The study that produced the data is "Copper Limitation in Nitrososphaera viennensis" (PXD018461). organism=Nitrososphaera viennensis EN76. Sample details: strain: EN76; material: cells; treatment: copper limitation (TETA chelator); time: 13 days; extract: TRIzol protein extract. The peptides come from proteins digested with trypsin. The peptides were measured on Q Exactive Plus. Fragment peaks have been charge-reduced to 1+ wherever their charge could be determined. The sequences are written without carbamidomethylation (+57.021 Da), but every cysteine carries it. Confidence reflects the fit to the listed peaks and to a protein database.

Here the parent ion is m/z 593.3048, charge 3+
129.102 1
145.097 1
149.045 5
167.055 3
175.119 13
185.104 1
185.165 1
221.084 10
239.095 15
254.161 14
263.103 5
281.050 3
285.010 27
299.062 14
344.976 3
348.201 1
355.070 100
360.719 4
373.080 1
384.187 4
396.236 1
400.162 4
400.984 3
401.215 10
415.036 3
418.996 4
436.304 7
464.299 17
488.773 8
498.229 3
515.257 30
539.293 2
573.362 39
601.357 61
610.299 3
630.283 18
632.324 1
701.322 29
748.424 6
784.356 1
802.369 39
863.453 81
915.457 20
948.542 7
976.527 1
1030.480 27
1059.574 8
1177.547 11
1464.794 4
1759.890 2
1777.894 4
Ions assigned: y1 +R = 175.119 | y3 +PE = 401.215 | y4 +N = 515.257 | y5 +D = 630.283 | y6 +A = 701.322 | y7 +T = 802.369 | y8 +L = 915.457 | y9 +D = 1030.480 | y10 +F = 1177.547 | b2 +PR = 254.161 | b4 +PI = 464.299 | b5 +H = 601.357 | b6 +F = 748.424 | b7 +D = 863.453 | b8++ +L = 488.773 | b9++ +T = 539.293 | b11++ +AD = 632.324 | y3-NH3 = 384.187 | y4-NH3 = 498.229 | y7-H2O = 784.356 | b9-H2O = 1059.574 | a4 = 436.304 | a5 = 573.362 | prec = 1777.894 | internal FD = 263.103 | internal PIH = 348.201 | internal HFD = 400.162 | internal PIHFD = 610.299
Leading candidate: PRPIHFDLTADNPER [confident]
Formula: C78H120N24O24 | Cleavages seen: 11 of 14